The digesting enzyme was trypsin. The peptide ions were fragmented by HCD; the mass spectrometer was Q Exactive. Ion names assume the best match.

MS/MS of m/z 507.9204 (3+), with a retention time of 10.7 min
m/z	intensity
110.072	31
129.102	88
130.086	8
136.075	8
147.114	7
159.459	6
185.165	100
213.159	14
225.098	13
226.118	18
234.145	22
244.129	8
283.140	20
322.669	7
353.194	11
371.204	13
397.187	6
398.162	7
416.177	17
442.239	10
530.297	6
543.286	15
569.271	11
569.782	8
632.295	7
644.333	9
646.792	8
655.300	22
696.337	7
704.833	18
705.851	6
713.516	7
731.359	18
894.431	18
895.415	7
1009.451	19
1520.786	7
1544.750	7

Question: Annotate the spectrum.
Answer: 147.114 -> y1; 234.145 -> y2; 371.204 -> y3; 442.239 -> y4; 543.286 -> y5; 644.333 -> y6; 322.669 -> y6 2+; 731.359 -> y7; 894.431 -> y8; 1009.451 -> y9; 569.271 -> y10 2+; 655.300 -> y12 2+; 704.833 -> y13 2+; 213.159 -> b2; 129.102 -> y1-H2O; 130.086 -> y1-NH3; 353.194 -> y3-H2O; 646.792 -> y12-NH3 2+; 696.337 -> y13-NH3 2+; 185.165 -> a2; 225.098 -> HS internal; 244.129 -> DK internal; 416.177 -> GDKD internal; 110.072 -> H immonium; 136.075 -> Y immonium

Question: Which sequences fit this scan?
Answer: IVGDKDYSTTAHSK
Confidence: 99%